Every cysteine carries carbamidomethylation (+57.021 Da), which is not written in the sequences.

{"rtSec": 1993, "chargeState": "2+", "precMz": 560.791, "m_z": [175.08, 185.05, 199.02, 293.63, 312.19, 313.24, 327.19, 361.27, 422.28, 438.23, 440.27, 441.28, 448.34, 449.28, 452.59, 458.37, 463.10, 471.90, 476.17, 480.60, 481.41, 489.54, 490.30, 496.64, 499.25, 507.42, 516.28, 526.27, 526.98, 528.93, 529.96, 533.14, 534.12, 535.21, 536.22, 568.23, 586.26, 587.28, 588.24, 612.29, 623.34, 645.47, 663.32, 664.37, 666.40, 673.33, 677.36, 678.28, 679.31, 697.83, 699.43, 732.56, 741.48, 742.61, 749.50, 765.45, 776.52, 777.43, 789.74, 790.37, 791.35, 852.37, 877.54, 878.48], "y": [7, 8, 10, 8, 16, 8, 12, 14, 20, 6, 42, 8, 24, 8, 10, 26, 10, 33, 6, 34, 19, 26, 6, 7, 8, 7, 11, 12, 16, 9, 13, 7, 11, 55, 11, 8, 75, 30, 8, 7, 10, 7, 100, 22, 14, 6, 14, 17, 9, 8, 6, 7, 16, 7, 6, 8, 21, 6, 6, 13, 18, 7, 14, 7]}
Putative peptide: AATTIQSSWR, probability 99%
Modifications: none | Formula: C48H77N15O16 | Monoisotopic mass: 1119.5673 Da | Backbone bonds with an ion: 7 of 9 | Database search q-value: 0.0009 | Order not fixed by the main ion series: A1-T3
Ion assignments: 175.08 y1 +R, 361.27 y2 +W, 448.34 y3 +S, 535.21 y4 +S, 663.32 y5 +Q, 776.52 y6 +I, 877.54 y7 +T, 458.37 b5, 586.26 b6 +Q, 673.33 b7 +S, 327.19 b4-H2O, 440.27 b5-H2O, 732.56 a8, 441.28 b5-H2O 13C, 449.28 y3 13C, 536.22 y4 13C, 587.28 b6 13C, 664.37 y5 13C, 777.43 y6 13C, 878.48 y7 13C

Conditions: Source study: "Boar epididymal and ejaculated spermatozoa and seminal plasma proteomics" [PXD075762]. Organism: Sus scrofa domesticus. Protein digestion was performed with trypsin. The fragmentation method was CID, and the measurements were made on LTQ Orbitrap Velos. Fragment tolerance: 0.5 m/z.